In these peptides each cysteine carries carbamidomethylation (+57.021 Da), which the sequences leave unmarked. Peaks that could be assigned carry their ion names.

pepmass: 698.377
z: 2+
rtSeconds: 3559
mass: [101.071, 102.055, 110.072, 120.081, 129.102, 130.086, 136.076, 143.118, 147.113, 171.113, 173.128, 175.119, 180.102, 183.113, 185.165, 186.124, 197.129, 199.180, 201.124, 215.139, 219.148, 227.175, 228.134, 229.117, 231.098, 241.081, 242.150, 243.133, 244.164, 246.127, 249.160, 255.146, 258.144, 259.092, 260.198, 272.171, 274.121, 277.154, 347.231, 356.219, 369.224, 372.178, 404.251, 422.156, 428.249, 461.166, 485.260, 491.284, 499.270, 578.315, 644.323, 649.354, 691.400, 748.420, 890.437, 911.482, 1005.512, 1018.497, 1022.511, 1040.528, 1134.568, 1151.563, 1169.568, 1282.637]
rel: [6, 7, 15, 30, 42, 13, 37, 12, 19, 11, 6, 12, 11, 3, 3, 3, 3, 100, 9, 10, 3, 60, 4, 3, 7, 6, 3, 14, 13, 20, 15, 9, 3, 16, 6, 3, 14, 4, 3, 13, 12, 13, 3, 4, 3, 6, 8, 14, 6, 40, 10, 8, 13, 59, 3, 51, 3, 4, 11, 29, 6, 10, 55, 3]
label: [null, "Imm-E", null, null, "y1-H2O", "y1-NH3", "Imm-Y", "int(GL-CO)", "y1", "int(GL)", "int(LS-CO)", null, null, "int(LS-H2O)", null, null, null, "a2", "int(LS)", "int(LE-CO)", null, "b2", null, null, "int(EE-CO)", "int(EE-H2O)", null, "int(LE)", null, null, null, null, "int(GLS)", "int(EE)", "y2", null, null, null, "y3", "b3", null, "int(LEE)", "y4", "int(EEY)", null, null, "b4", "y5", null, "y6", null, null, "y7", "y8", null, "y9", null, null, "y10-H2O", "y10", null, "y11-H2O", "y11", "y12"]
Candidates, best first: {"LLEEYGLSSGSIK": 0.90}
Formula: C62H102N14O22
Share of listed intensity explained: 75%
Cleavages seen: 12 of 12
Protein's organism: Nasonia vitripennis
Measured neutral mass: 1394.739 Da

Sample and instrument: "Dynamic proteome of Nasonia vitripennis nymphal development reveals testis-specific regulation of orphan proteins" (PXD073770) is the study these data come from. This sample is of Nasonia vitripennis origin. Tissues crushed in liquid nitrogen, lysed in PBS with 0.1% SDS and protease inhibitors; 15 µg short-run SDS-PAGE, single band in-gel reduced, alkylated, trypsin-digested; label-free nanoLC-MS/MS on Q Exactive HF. For digestion, trypsin was used. Acquisition instrument: Q Exactive HF.